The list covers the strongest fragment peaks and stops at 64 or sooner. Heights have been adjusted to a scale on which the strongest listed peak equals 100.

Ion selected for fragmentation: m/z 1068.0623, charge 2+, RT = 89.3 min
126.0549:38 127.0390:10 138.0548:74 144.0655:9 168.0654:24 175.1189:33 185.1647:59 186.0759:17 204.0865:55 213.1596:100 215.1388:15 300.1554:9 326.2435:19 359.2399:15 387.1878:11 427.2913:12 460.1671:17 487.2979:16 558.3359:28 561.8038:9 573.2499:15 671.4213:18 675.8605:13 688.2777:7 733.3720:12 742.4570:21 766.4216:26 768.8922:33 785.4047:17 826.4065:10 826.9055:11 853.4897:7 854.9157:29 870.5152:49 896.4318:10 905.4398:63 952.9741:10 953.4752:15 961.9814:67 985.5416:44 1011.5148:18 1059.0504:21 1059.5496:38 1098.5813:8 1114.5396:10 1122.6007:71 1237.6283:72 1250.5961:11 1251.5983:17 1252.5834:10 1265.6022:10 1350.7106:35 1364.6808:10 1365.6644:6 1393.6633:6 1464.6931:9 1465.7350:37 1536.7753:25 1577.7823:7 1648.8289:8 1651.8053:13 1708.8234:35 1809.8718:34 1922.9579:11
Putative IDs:
1. IVITGDADIDHDQALAQAIR (prob. 0.99)
Chemical formula: C91H151N27O32
Calculated mass: 2134.1018 Da
Mass error: +3.8 ppm
Explained intensity: 77%
Bond coverage: 18 of 19
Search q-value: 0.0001
From protein: Protein 4.1 (EPB41L2, A0A3Q1LWK1)
Stretches of unproven order: A18-I19
Fragment ions: y1 175.1189 | y3 359.2399 | y4 487.2979 | y5 558.3359 | y6 671.4213 | y7 742.4570 | y8 870.5152 | y9 985.5416 | y10 1122.6007 | y10²⁺ 561.8038 | y11 1237.6283 | y12 1350.7106 | y12²⁺ 675.8605 | y13 1465.7350 | y13²⁺ 733.3720 | y14 1536.7753 | y14²⁺ 768.8922 | y15 1651.8053 | y15²⁺ 826.4065 | y16 1708.8234 | y16²⁺ 854.9157 | y17 1809.8718 | y17²⁺ 905.4398 | y18 1922.9579 | y18²⁺ 961.9814 | y19²⁺ 1011.5148 | b2 213.1596 | b3 326.2435 | b4 427.2913 | b8 785.4047 | b12 1265.6022 | b13 1393.6633 | b14 1464.6931 | b15 1577.7823 | b16 1648.8289 | y8-NH3 853.4897 | y17-H2O²⁺ 896.4318 | y18-H2O²⁺ 952.9741 | y18-NH3²⁺ 953.4752 | a2 185.1647 | a13 1365.6644 | precursor-H2O²⁺ 1059.0504 | precursor-NH3²⁺ 1059.5496 | internal IT 215.1388 | internal ADI 300.1554 | internal ITGD 387.1878 | y15²⁺+i 826.9055

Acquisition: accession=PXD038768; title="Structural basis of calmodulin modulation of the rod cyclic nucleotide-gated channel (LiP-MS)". In terms of species, the sample is from Bos taurus. Cleavage enzyme: trypsin. Fragmentation by HCD; spectra measured on Orbitrap Exploris 480.